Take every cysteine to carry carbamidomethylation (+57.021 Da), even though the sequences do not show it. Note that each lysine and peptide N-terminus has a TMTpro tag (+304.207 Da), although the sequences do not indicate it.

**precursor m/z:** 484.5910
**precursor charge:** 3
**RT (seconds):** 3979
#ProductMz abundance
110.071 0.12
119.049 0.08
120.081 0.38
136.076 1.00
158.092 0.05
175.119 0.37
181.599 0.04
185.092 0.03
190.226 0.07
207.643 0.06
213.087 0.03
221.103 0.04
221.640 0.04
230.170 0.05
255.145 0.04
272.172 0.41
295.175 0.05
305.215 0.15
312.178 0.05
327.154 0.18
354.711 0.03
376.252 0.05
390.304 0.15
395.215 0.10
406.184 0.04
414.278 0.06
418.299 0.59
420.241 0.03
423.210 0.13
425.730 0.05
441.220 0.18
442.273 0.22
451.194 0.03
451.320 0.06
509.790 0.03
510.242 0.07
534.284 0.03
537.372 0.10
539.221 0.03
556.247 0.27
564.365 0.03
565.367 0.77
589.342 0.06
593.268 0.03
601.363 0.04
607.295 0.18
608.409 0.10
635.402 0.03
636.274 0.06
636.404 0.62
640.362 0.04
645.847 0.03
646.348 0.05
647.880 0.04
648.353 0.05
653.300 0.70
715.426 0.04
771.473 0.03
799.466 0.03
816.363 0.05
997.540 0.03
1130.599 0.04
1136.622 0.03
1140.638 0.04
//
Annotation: 175.119 = y1 +R, 312.178 = y2 +H, 441.220 = y3 +T[Formyl], 556.247 = y4 +D, 653.300 = y5 +P, 327.154 = y5++, 816.363 = y6 +Y, 418.299 = b1 +L, 565.367 = b2 +F, 636.404 = b3 +A, 799.466 = b4 +Y, 158.092 = y1-NH3, 423.210 = y3-H2O, 539.221 = y4-NH3, 636.274 = y5-NH3, 390.304 = a1, 537.372 = a2, 608.409 = a3, 771.473 = a4, 185.092 = internal-PD-CO, 213.087 = internal-PD, 110.071 = immonium H, 120.081 = immonium F, 136.076 = immonium Y, 305.215 = tag ion
Best hit: LFAYPDT[Formyl]HR
Match confidence: 90%
Elemental formula: C61[13C]7H99N15[15N]2O18
Mass error: -1.2 ppm
Measured neutral mass: 1450.751 Da

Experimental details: Taxon: Mus musculus. Recorded for this sample: material: liver; mixed channels: liver from 8 mouse strains (129S1/SvImJ, A/J, C57BL/6J, CAST/EiJ, NOD/ShiLtJ, NZO/HlLtJ, PWK/PhJ, WSB/EiJ). Protease: trypsin. The measurements used Orbitrap Eclipse as the mass spectrometer and HCD for fragmentation.